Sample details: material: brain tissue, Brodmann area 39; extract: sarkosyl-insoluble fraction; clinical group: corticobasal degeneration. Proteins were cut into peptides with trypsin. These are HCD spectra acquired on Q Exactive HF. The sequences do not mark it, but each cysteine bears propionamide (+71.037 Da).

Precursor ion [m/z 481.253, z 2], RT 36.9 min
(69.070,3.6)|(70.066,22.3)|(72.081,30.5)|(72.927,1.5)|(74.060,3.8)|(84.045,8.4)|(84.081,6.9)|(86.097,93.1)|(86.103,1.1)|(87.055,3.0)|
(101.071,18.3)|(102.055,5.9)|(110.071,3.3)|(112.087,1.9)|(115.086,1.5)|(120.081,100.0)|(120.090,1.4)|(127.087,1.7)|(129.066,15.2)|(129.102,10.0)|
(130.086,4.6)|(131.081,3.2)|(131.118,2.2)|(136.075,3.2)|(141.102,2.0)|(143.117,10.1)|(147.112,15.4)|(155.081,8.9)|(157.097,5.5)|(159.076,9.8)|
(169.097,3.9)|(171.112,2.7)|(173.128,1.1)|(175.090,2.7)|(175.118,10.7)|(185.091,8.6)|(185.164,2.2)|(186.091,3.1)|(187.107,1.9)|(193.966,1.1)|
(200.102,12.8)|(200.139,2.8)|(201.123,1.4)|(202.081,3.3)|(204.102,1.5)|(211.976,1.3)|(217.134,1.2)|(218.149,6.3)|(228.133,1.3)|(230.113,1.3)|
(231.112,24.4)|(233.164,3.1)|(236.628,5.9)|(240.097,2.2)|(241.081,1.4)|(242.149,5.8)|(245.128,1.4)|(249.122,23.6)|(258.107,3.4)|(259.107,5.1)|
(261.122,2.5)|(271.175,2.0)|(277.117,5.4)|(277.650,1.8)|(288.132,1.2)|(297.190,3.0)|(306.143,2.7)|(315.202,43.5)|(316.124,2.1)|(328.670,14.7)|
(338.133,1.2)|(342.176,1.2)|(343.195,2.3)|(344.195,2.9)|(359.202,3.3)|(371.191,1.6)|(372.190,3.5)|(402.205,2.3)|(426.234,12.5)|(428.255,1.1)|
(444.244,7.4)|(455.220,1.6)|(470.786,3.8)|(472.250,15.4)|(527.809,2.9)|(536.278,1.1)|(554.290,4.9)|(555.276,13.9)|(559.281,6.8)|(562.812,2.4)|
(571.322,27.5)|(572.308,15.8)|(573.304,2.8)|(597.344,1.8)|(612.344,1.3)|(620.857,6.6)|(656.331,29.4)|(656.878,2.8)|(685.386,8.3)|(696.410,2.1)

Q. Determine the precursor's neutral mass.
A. 960.491 Da, calculated as (m/z − 1.00728) × 2.

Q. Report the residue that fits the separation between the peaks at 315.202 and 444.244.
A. It works out to 129.042, which fits glutamate (E) (residue mass 129.043).

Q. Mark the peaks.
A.
120.081 Imm-F
86.097 Imm-L/I
315.202 y3+
249.122 a2+
70.066 Imm-P
101.071 Imm-Q
147.112 y1+
472.250 precursor-H2O++
555.276 y5-NH3+
426.234 y4-H2O+
129.102 y1-H2O+
84.045 Imm-E-H2O
685.386 y6+
444.244 y4+
84.081 Imm-K-NH3
218.149 y2+
102.055 a1+
242.149 internal IQ
277.117 b2+
259.107 b2-H2O+
554.290 y5-H2O+
130.086 y1-NH3+
169.097 internal PA
372.190 b3-H2O+
258.107 internal QE
297.190 y3-H2O+
200.139 y2-H2O+
343.195 y6++
240.097 internal QE-H2O
141.102 internal PA-CO
277.650 y5-H2O++
371.191 internal IQE
201.123 y2-NH3+
230.113 internal QE-CO

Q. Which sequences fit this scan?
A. EFIQEPAK
Confidence in the match: 0.99
Competing matches: none in contention

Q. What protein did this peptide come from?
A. Protein arginine N-methyltransferase 5 (PRMT5, O14744), residues 53 to 60.

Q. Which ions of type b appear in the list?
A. b2.